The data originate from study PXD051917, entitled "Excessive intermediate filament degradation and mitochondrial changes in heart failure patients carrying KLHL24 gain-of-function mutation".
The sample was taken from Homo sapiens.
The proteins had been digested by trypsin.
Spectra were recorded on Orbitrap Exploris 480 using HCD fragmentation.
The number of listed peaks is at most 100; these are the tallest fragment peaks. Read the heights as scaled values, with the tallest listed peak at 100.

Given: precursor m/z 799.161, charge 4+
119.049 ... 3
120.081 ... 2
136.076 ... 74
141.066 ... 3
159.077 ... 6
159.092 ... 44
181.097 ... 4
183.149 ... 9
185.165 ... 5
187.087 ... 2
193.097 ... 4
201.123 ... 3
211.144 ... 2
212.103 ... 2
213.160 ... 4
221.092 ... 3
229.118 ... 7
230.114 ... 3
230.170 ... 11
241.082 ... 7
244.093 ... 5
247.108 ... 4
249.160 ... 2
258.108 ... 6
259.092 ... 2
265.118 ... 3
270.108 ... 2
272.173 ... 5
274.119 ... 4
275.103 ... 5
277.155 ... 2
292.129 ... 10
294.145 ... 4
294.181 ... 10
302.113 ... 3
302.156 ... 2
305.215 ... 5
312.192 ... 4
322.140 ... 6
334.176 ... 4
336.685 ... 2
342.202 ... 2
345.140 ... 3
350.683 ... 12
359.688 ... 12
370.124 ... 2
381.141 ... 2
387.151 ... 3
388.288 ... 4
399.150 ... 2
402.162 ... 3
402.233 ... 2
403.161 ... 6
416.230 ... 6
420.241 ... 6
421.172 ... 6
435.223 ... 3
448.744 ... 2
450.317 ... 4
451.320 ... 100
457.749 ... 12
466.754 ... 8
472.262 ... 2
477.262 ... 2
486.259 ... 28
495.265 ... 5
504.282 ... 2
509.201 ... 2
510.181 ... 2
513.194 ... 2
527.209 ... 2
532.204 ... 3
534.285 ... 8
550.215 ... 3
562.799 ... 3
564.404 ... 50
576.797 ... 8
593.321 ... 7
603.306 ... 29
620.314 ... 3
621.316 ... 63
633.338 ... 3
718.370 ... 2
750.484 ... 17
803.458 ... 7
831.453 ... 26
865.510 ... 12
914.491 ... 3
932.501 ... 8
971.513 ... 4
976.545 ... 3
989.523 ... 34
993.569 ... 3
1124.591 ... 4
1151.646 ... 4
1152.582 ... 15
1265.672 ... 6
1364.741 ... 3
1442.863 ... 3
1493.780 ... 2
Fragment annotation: imm. Y = 136.076, int. TG-H2O = 141.066, int. TG = 159.077, imm. W = 159.092, int. PI-CO = 183.149, int. LV-CO = 185.165, int. GY-CO = 193.097, int. VE-CO = 201.123, int. PI = 211.144, int. TQ-H2O = 212.103, int. LV = 213.160, int. GY = 221.092, int. VE = 229.118, int. TQ = 230.114, int. EE-H2O = 241.082, int. QD = 244.093, int. YL-CO = 249.160, int. QE = 258.108, int. EE = 259.092, int. DW-CO = 274.119, int. YL = 277.155, int. YQ = 292.129, int. PIT-H2O = 294.181, int. DW = 302.113, intact tag = 305.215, int. PIT = 312.192, int. TGY = 322.140, int. GYL = 334.176, int. LVE = 342.202, int. TQD = 345.140, int. QEE = 387.151, int. GTQD = 402.162, int. EYQ-H2O = 403.161, b1 = 420.241, int. EYQ = 421.172, int. ITGY = 435.223, y1 = 451.320, b2 = 477.262, b3 = 534.285, int. EYQE = 550.215, y2 = 564.404, a4 = 593.321, b4-H2O = 603.306, b4 = 621.316, b5 = 718.370, y3 = 750.484, a6 = 803.458, b6 = 831.453, y4 = 865.510, b7-H2O = 914.491, b7 = 932.501, b8-H2O = 971.513, y5-NH3 = 976.545, b8 = 989.523, y5 = 993.569, a9 = 1124.591, y7 = 1151.646, b9 = 1152.582, b10 = 1265.672, b11 = 1364.741, b12 = 1493.780
Proposed peptides:
- [+304.2071]-DGGSPITGYLVEYQEEGTQDWIK[+304.2071] (99%)
Modifications: a TMTpro tag on the N-terminus and a TMTpro tag on K23 | Formula: C131[13C]14H219N29[15N]4O47 | Theoretical neutral mass: 3192.6112 Da | Explained intensity: 79% | Protein: Titin (TTN, Q8WZ42) | Position in protein: 18363-18385 | Protein's organism: Homo sapiens | Measured neutral mass: 3192.615 Da | Order not fixed by the main ion series: Y13-E16, G17-T18